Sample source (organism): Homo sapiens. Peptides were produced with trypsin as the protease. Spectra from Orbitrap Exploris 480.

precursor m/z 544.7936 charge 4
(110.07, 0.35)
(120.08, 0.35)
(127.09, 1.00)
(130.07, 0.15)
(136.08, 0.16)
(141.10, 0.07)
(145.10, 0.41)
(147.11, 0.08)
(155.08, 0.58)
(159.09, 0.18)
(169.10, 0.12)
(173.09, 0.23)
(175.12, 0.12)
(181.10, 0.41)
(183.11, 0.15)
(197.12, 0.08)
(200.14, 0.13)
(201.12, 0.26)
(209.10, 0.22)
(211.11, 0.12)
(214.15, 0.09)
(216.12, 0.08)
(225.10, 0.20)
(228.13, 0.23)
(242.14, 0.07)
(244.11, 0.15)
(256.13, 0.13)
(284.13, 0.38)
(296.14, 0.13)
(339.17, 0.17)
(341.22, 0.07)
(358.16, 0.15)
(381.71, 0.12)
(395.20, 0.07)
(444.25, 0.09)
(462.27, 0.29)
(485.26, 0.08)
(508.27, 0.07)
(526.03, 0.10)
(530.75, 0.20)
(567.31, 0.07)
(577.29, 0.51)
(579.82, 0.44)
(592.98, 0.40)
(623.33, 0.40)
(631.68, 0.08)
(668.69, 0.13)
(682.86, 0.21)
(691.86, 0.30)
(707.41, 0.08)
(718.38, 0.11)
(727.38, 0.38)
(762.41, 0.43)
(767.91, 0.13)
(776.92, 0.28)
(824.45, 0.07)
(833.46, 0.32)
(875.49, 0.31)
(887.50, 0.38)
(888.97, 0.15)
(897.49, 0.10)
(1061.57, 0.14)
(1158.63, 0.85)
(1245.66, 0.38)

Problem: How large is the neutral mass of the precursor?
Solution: A neutral mass of 2175.145 Da follows from (m/z − 1.00728) × 4.

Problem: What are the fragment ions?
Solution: 462.27 y4; 577.29 y5 +D; 762.41 y6 +K[+57.0215]; 381.71 y6^2+; 875.49 y7 +L; 1061.57 y8 +W; 1158.63 y9 +P; 579.82 y9^2+; 1245.66 y10 +S; 623.33 y10^2+; 691.86 y11^2+ +H; 727.38 y12^2+ +A; 485.26 y12^3+; 776.92 y13^2+ +V; 833.46 y14^2+ +L; 897.49 y15^2+ +Q; 631.68 y16^3+ +V; 155.08 b2 +GP; 444.25 y4-H2O; 682.86 y11-H2O^2+; 718.38 y12-H2O^2+; 767.91 y13-H2O^2+; 824.45 y14-H2O^2+; 888.97 y15-NH3^2+; 127.09 a2; 183.11 int(SL-H2O); 201.12 int(SL); 225.10 int(HS); 341.22 int(VQL); 567.31 int(PEVQL); 110.07 imm H; 159.09 imm W

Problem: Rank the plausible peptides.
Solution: GPEVQLVAHSPWLK[+57.0215]DSLSR - 90%

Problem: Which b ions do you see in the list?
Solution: b2.

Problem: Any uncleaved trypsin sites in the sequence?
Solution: No, none.

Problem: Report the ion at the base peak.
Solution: For m/z 127.09, the assignment is a2: the first 2 residues (GP), charge 1+, minus CO.